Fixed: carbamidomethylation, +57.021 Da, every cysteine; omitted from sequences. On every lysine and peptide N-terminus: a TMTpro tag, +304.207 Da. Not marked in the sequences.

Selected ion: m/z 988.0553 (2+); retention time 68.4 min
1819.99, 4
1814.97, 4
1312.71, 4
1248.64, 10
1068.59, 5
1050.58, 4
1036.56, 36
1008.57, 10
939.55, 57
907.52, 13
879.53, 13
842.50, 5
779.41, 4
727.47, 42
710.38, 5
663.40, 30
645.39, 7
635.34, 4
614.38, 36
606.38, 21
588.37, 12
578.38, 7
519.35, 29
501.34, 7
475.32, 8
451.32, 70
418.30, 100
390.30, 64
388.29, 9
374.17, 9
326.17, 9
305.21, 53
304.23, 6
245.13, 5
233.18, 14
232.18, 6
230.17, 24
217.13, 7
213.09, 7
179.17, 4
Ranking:
  ITSGPFEPDLYK	0.99
Modifications: only the fixed ones
Precursor mass error: +0.1 ppm
Intensity explained: 89%
Bond coverage: 10 of 11
Protein: Proliferation-associated protein 2G4 (Pa2g4, Q6AYD3)
Matched peaks:
m/z 451.32: y1
m/z 614.38: y2
m/z 727.47: y3
m/z 842.50: y4
m/z 939.55: y5
m/z 1068.59: y6
m/z 1312.71: y8
m/z 779.41: y11²⁺
m/z 418.30: b1
m/z 519.35: b2
m/z 606.38: b3
m/z 663.40: b4
m/z 907.52: b6
m/z 1036.56: b7
m/z 1248.64: b9
m/z 1050.58: y6-H2O
m/z 501.34: b2-H2O
m/z 588.37: b3-H2O
m/z 645.39: b4-H2O
m/z 390.30: a1
m/z 578.38: a3
m/z 879.53: a6
m/z 1008.57: a7
m/z 213.09: internal PD
m/z 217.13: internal PF-CO
m/z 245.13: internal PF
m/z 326.17: internal PDL
m/z 374.17: internal PFE
m/z 305.21: cleaved tag

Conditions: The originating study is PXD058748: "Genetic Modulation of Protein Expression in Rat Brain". Taxonomy: Rattus norvegicus. Sample conditions: material: whole brain. The proteins underwent trypsin digestion. These are HCD spectra acquired on Orbitrap Fusion.